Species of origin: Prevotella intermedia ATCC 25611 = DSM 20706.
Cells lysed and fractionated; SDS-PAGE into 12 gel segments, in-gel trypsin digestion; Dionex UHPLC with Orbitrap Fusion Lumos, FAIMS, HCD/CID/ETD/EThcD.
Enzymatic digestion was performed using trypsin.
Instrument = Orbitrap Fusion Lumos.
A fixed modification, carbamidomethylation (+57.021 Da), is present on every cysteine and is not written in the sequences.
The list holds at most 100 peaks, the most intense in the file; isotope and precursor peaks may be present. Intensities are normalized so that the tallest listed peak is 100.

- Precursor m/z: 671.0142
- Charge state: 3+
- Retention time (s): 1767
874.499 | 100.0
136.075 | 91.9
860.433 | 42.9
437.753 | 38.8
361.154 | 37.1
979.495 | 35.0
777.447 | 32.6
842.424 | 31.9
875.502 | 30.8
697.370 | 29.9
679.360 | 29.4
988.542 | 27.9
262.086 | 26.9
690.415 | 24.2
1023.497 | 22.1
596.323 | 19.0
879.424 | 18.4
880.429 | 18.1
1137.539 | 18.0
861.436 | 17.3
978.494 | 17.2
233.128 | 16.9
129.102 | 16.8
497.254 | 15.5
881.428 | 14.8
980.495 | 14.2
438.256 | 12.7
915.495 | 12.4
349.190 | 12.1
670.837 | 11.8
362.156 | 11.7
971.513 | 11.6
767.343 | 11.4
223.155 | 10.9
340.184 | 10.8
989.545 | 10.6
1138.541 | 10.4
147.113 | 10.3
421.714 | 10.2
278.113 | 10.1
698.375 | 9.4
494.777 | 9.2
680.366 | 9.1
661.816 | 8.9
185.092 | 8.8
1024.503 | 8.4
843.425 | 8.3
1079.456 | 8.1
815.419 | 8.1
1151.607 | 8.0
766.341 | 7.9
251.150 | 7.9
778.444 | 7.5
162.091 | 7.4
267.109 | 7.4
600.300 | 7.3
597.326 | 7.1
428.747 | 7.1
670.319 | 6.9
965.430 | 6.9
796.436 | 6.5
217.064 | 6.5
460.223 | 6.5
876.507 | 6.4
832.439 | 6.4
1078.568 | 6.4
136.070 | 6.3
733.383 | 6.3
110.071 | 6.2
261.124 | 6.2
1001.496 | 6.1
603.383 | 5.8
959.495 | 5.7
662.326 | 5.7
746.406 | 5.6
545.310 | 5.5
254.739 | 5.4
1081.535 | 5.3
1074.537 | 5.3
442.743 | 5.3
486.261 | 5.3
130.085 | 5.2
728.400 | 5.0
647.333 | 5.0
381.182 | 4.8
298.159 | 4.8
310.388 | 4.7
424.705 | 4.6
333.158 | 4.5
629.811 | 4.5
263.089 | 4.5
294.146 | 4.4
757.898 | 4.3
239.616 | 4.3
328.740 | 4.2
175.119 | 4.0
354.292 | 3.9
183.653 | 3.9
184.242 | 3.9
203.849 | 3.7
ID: HIM[+15.9949]VVTYYNPSSGTGIKK
Posterior probability: 0.99
Modifications: oxidation on M3
Theoretical neutral mass: 2010.0244 Da
Mass error: -1.8 ppm
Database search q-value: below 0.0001
Precursor neutral mass: 2010.021 Da
Order taken from the database: H1-I2, M3-V4, G13-K17
Matched peaks: y1+ 147.113, y6+ 603.383, y7+ 690.415, y8+ 777.447, y9+ 874.499, y9++ 437.753, y10+ 988.542, y10++ 494.777, y11+ 1151.607, y14++ 757.898, b2+ 251.150, b4+ 497.254, b5+ 596.323, b6+ 697.370, b6++ 349.190, b7+ 860.433, b8+ 1023.497, b9+ 1137.539, y1-H2O+ 129.102, y1-NH3+ 130.085, y9-H2O++ 428.747, y10-NH3+ 971.513, y10-NH3++ 486.261, b6-H2O+ 679.360, b6-H2O++ 340.184, b7-CH4SO+ 796.436, b7-H2O+ 842.424, b7-H2O++ 421.714, b8-CH4SO+ 959.495, a2+ 223.155, a7+ 832.439, internal PS 185.092, internal IM[+15.9949] 261.124, internal YN 278.113, imm(H) 110.071, imm(Y) 136.075, y9++ iso1 438.256, b5+ iso1 597.326, b6-H2O+ iso1 680.366, b6+ iso1 698.375, y8+ iso1 778.444, b7-H2O+ iso1 843.425, b7+ iso1 861.436, y9+ iso1 875.502, y9+ iso2 876.507, y10+ iso1 989.545, b8+ iso1 1024.503, b9+ iso1 1138.541
Another precursor seems to contribute: M[+15.9949]NVVLNGVDM[+15.9949]SK, 2+, precursor 669.82. Ions: b2+ 262.086, b3+ 361.154, y3+ 381.182, b4+ 460.223, y7+ 766.341, y8+ 879.424, y9+ 978.494